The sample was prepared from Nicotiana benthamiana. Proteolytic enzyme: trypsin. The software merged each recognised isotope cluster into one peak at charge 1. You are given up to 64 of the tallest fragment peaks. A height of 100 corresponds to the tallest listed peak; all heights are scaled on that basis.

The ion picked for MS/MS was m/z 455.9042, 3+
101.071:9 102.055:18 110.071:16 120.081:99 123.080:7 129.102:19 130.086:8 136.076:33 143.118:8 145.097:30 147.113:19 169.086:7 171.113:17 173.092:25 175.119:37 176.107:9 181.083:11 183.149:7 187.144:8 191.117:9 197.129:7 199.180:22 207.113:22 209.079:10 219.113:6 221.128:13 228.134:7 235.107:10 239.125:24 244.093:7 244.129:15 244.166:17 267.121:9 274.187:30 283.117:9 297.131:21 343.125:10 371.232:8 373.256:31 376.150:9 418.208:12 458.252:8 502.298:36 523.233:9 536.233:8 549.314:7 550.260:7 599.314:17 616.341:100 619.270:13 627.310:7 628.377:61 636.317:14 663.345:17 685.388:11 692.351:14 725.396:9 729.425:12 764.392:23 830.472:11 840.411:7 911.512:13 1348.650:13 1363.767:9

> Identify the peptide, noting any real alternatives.
  TAAYETLNEVVR - confident, 99%

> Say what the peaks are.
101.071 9 ?
102.055 18 E immonium
110.071 16 ?
120.081 99 ?
123.080 7 ?
129.102 19 ?
130.086 8 ?
136.076 33 Y immonium
143.118 8 ?
145.097 30 a2
147.113 19 ?
169.086 7 ?
171.113 17 ?
173.092 25 b2
175.119 37 y1
176.107 9 ?
181.083 11 ?
183.149 7 ?
187.144 8 ?
191.117 9 ?
197.129 7 ?
199.180 22 ?
207.113 22 ?
209.079 10 ?
219.113 6 ?
221.128 13 ?
228.134 7 ?
235.107 10 ?
239.125 24 ?
244.093 7 ?
244.129 15 b3
244.166 17 ?
267.121 9 ?
274.187 30 y2
283.117 9 ?
297.131 21 ?
343.125 10 ?
371.232 8 ?
373.256 31 y3
376.150 9 ?
418.208 12 ?
458.252 8 ?
502.298 36 y4
523.233 9 ?
536.233 8 b5
549.314 7 ?
550.260 7 ?
599.314 17 y5-NH3
616.341 100 y5
619.270 13 b6-H2O
627.310 7 ?
628.377 61 ?
636.317 14 ?
663.345 17 ?
685.388 11 ?
692.351 14 ?
725.396 9 ?
729.425 12 y6
764.392 23 ?
830.472 11 y7
840.411 7 ?
911.512 13 ?
1348.650 13 ?
1363.767 9 ?

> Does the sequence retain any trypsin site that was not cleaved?
Missed cleavages: none.

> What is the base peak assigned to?
m/z 616.341 is labelled y5, which refers to the last 5 residues (NEVVR), charge 1+.

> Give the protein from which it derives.
Importin subunit beta-1-like (LOC104232625, A0A1U7X3B9, Nicotiana sylvestris), residues 524 to 535 (other genes whose proteins hold it: 2).

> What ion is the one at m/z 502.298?
You are looking at y4 at m/z 502.298, which corresponds to the last 4 residues (EVVR), charge 1+.